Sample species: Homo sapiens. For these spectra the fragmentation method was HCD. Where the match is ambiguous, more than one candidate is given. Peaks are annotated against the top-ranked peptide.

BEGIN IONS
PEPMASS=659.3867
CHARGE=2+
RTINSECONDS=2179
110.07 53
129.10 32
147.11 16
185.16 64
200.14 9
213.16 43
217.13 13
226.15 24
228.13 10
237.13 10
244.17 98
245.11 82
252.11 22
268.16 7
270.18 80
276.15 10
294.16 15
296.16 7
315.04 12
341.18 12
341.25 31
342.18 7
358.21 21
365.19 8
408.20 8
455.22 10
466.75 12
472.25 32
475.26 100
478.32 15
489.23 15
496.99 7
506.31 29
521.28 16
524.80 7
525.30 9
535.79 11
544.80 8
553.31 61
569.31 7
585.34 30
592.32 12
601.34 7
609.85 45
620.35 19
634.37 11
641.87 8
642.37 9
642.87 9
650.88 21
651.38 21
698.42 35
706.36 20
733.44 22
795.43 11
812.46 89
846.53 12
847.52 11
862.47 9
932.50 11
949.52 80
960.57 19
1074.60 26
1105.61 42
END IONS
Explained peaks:
- 147.11: y1 +K
- 244.17: y2 +P
- 358.21: y3 +N
- 472.25: y4 +N
- 585.34: y5 +L
- 698.42: y6 +L
- 812.46: y7 +N
- 949.52: y8 +H
- 475.26: y8(2+)
- 524.80: y9(2+) +V
- 1105.61: y10 +G
- 553.31: y10(2+)
- 609.85: y11(2+) +L
- 213.16: b2 +VL
- 270.18: b3 +G
- 506.31: b5 +VH
- 620.35: b6 +N
- 733.44: b7 +L
- 846.53: b8 +L
- 960.57: b9 +N
- 1074.60: b10 +N
- 129.10: y1-H2O
- 226.15: y2-H2O
- 341.18: y3-NH3
- 795.43: y7-NH3
- 932.50: y8-NH3
- 466.75: y8-NH3(2+)
- 544.80: y10-NH3(2+)
- 601.34: y11-NH3(2+)
- 185.16: a2
- 650.88: parent-NH3(2+)
- 200.14: internal NL-CO
- 228.13: internal NL
- 237.13: internal VH
- 252.11: internal HN
- 294.16: internal GVH
- 342.18: internal LNN
- 365.19: internal HNL
- 408.20: internal GVHN
- 110.07: immonium H
- 525.30: y9(2+) 13C
- 651.38: parent-NH3(2+) 13C
Possible identities:
#1 VLGVHNLLNNPK (high)
Modifications: none | Mass error: +1.8 ppm | Share of listed intensity explained: 79% | Cleavages seen: 11 of 11 | Observed mass: 1316.759 Da | Stretches of unproven order: none